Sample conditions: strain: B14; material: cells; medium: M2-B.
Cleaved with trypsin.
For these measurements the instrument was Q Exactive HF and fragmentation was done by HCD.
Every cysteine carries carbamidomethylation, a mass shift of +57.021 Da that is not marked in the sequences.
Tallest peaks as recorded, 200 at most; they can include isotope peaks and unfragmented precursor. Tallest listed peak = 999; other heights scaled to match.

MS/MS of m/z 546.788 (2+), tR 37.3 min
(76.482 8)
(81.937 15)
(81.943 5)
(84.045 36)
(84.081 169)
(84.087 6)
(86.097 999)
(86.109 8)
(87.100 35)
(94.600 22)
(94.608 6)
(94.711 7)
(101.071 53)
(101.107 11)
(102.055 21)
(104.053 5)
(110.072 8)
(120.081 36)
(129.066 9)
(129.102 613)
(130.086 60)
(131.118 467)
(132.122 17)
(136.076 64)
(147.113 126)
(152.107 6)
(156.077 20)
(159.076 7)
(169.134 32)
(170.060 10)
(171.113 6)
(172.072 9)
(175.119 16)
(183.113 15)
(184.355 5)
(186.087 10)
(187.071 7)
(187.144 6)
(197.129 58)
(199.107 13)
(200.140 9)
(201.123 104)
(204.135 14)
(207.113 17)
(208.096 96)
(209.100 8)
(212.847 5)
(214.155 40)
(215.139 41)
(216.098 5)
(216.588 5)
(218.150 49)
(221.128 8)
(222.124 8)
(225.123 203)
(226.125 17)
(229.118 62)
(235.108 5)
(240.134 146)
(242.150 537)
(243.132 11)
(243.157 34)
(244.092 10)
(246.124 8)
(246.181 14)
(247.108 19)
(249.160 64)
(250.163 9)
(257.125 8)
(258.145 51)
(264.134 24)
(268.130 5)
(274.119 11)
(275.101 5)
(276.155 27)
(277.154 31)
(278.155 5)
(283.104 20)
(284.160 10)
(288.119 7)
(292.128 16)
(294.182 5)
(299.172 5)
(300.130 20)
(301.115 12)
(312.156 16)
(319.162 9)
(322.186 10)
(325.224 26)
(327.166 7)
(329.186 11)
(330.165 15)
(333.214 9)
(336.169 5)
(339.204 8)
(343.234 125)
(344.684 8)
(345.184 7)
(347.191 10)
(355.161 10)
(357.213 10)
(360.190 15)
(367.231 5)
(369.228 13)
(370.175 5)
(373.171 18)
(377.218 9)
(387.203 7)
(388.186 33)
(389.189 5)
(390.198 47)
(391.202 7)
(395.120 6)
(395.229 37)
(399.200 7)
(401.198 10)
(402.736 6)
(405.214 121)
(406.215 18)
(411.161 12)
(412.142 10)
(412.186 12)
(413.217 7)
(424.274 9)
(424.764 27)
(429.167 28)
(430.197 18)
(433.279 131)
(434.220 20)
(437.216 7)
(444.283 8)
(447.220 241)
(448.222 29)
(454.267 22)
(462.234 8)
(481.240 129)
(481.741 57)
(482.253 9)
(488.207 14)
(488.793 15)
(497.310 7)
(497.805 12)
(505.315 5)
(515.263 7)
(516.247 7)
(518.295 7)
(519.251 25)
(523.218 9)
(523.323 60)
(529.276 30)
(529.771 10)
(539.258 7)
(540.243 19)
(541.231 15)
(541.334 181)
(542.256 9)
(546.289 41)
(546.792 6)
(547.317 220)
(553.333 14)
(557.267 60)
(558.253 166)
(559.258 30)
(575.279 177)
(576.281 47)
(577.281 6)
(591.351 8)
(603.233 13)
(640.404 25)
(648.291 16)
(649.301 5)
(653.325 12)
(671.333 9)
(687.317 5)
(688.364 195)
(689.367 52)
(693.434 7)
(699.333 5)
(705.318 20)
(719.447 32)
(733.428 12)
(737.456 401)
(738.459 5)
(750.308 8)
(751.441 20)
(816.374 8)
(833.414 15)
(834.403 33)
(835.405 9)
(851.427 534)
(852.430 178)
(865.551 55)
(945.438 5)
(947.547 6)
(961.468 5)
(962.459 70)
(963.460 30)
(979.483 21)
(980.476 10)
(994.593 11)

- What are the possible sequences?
  LQYIQGNEK - 99%

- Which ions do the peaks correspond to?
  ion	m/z
y1+	147.113
y2+	276.155
y3+	390.198
y4+	447.220
y5+	575.279
y6+	688.364
y6++	344.684
y7+	851.427
y8+	979.483
b2+	242.150
b3+	405.214
b4+	518.295
y1-H2O+	129.102
y1-NH3+	130.086
y2-H2O+	258.145
y3-NH3+	373.171
y4-NH3+	430.197
y5-H2O+	557.267
y5-NH3+	558.253
y6-NH3+	671.333
y6-NH3++	336.169
y7-H2O+	833.414
y7-NH3+	834.403
y8-H2O+	961.468
y8-NH3+	962.459
y8-H2O++	481.240
b2-NH3+	225.123
b3-H2O+	387.203
b3-NH3+	388.186
a2+	214.155
a3+	377.218
prec++	546.792
internal-GN	172.072
internal-QG	186.087
internal-NE-CO	216.098
internal-NE	244.092
internal-YI-CO	249.160
internal-QY-CO	264.134
internal-YI	277.154
internal-GNE-H2O	283.104
internal-QY	292.128
internal-IQG	299.172
internal-QGN	300.130
internal-GNE	301.115
internal-IQGN	413.217
internal-YIQG	462.234
imm(E-H2O)	84.045
imm(K-NH3)	84.081
imm(L/I)	86.097
imm(Q)	101.071
imm(K)	101.107
imm(E)	102.055
imm(Y)	136.076
imm(L/I) isotope	87.100
b2-NH3+ isotope	226.125
internal-YI-CO isotope	250.163
internal-YI isotope	278.155
y6++ isotope	345.184
b3-NH3+ isotope	389.189
y3+ isotope	391.202
b3+ isotope	406.215
y4+ isotope	448.222
y8-H2O++ isotope	481.741
y5-NH3+ isotope	559.258
y5+ isotope	576.281
y5+ 2nd isotope	577.281
y6+ isotope	689.367
y7-NH3+ isotope	835.405
y7+ isotope	852.430
y8-NH3+ isotope	963.460